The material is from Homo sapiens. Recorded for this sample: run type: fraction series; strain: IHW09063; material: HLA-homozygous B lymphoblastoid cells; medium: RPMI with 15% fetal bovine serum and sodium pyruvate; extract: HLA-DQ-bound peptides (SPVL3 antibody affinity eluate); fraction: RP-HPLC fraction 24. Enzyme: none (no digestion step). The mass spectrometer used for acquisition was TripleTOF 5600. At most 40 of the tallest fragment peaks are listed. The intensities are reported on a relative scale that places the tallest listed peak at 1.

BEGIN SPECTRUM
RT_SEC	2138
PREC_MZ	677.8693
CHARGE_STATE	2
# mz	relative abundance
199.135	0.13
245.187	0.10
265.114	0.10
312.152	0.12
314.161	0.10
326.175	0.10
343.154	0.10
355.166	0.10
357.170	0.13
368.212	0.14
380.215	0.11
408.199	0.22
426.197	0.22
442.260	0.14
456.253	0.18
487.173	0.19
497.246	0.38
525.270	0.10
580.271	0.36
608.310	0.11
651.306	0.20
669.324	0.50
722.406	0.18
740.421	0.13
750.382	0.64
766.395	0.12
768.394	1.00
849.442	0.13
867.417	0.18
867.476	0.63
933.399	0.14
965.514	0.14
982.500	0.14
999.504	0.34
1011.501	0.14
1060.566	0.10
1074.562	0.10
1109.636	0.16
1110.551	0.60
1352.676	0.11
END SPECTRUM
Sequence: [-17.0265]-QGKEATAVVDQIL, near certain, 99%
Monoisotopic mass: 1353.7140 Da | Error: +7.4 ppm | Backbone bonds with an ion: 7 of 12 | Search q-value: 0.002 | From protein: StAR-related lipid transfer protein 3 (STARD3, Q14849) | Position in protein: 241-253 | Protein's organism: Homo sapiens | Measured neutral mass: 1353.724 Da | Residues whose order the peaks leave open: Q1-E4, T6-A7
Peak annotations:
- b8, 768.394
- b8-H2O, 750.382
- b9, 867.476
- b11, 1110.551
- b7, 669.324
- b5, 497.246
- b6-H2O, 580.271
- b4-H2O, 408.199
- b4, 426.197
- b7-H2O, 651.306
- int(VDQI), 456.253
- b10, 982.500
- b9-H2O, 849.442
- y7-NH3, 740.421
- y2, 245.187